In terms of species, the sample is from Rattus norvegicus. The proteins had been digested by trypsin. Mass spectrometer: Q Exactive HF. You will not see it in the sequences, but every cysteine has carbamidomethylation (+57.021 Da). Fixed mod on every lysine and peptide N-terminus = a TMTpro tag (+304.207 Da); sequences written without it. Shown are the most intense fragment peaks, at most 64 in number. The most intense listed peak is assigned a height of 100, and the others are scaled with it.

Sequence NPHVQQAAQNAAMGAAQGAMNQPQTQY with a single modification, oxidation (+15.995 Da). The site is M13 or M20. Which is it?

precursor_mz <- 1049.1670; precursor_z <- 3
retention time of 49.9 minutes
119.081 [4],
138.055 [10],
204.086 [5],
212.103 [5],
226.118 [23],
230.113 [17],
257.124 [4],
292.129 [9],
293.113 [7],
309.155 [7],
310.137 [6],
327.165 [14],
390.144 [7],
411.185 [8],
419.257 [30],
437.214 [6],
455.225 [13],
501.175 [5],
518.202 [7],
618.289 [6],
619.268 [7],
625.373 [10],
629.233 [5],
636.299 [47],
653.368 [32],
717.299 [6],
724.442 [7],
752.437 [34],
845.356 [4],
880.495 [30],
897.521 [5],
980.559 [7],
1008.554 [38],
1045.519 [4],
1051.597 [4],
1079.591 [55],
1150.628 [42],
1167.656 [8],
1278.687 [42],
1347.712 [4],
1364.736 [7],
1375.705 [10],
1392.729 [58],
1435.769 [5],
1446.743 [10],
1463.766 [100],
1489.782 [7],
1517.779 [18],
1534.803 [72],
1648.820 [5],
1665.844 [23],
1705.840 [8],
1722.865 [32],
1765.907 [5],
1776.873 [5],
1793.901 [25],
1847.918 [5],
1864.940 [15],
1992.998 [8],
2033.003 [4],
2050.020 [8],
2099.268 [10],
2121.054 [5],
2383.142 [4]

The assignment to M20 agrees with b13 at 1665.844, b14 at 1722.865 and b15 at 1793.901, while the assignment to M13 does not. Site = M20; peptide = NPHVQQAAQNAAMGAAQGAM(ox)NQPQTQY.

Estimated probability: 0.99
Explained peaks: y2 (310.137), y3 (411.185), y5 (636.299), b1 (419.257), b3 (653.368), b4 (752.437), b5 (880.495), b6 (1008.554), b7 (1079.591), b8 (1150.628), b9 (1278.687), b10 (1392.729), b11 (1463.766), b12 (1534.803), b13 (1665.844), b14 (1722.865), b15 (1793.901), b16 (1864.940), b17 (1992.998), b18 (2050.020), b19 (2121.054), y2-H2O (292.129), y2-NH3 (293.113), y5-H2O (618.289), y5-NH3 (619.268), b10-NH3 (1375.705), b11-NH3 (1446.743), b12-NH3 (1517.779), b13-NH3 (1648.820), b14-NH3 (1705.840), b15-NH3 (1776.873), b16-NH3 (1847.918), b18-NH3 (2033.003), a3 (625.373), a4 (724.442), a6 (980.559), a7 (1051.597), a10 (1364.736), a11 (1435.769), a15 (1765.907), int QT-H2O (212.103), int QP (226.118), int QT (230.113), int QQ (257.124), int PQT-H2O (309.155), int PQT (327.165), int M(ox)NQ (390.144), int QPQT (455.225)